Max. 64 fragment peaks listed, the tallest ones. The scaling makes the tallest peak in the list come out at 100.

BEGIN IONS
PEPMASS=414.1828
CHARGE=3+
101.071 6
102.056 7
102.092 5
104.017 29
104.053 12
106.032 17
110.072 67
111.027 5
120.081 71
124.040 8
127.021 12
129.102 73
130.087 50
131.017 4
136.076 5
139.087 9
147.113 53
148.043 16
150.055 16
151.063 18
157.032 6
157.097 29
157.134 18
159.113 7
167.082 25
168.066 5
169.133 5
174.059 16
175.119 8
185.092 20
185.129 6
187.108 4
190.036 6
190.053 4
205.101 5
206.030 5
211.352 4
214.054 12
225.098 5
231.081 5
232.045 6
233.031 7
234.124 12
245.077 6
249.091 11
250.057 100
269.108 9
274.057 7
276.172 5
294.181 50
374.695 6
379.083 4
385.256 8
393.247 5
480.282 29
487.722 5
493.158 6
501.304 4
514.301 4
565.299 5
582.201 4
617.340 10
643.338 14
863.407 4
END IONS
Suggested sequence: TM[+15.9949]EDMHSVFK
Probability correct: 99%
Explained intensity: 49% | Backbone bonds with an ion: 8 of 9 | Source protein: Aspartate ammonia-lyase (ansB, P26899) | Protein positions: 166-175 | Organism: Bacillus subtilis | Stretches of unproven order: T1-M2
Fragment annotation: immonium E at 102.056; immonium M at 104.053; immonium H at 110.072; immonium F at 120.081; y1-H2O at 129.102; y1-NH3 at 130.087; y1 at 147.113; b2-CH4SO at 185.092; b2-H2O at 231.081; b2 at 249.091; y2-H2O at 276.172; y2 at 294.181; y6^2 at 374.695; y3 at 393.247; y4 at 480.282; y8-H2O^2 at 487.722; b4 at 493.158; y5 at 617.340; y7 at 863.407

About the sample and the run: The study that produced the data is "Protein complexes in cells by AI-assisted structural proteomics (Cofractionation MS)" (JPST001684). Species sampled: Bacillus subtilis subsp. subtilis str. 168. Conditions of this sample: strain: 168. The digesting enzyme was trypsin. MS/MS acquired on Q Exactive.